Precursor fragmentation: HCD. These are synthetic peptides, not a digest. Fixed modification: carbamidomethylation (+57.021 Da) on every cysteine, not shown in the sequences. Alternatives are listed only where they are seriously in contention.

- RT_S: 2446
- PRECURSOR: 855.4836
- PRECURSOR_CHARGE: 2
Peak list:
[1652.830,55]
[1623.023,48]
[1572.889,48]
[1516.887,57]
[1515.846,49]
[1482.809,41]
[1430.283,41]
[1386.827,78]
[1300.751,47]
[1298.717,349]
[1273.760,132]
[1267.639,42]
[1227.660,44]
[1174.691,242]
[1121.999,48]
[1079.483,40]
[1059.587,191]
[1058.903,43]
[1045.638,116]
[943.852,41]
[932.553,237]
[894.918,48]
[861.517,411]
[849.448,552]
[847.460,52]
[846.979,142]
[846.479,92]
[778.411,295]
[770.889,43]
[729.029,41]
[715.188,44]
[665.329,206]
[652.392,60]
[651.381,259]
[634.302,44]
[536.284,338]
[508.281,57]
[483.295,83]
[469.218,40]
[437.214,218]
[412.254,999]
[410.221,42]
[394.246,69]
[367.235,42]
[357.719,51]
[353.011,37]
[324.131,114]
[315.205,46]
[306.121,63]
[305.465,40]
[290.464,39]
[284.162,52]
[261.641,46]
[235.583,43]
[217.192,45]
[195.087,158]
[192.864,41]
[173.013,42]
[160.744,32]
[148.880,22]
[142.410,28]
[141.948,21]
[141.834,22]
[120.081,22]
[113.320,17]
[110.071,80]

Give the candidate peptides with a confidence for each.
HGELVELAPLPAAPPAK, probability 99%

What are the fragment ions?
412.25 (y4); 849.45 (b8); 861.52 (y9); 1298.72 (b13); 536.28 (b5); 778.41 (b7); 651.38 (y7); 1174.69 (y12); 932.55 (y10); 437.21 (b4); 665.33 (b6); 1059.59 (b10); 195.09 (b2); 846.98 (p-NH3 2+); 1273.76 (y13); 1045.64 (y11); 324.13 (b3); 846.48 (p-H2O 2+); 483.30 (y5); 110.07 (imm. H); 1386.83 (y14); 394.25 (y4-H2O); 306.12 (b3-H2O); 1572.89 (y16); 315.21 (y3); 1227.66 (b12)

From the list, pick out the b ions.
b2, b3, b4, b5, b6, b7, b8, b10, b12 and b13.

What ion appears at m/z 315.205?
The ion y3 accounts for m/z 315.205: the last 3 residues (PAK), charge 1+.

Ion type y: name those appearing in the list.
y3, y4, y5, y7, y9, y10, y11, y12, y13, y14 and y16.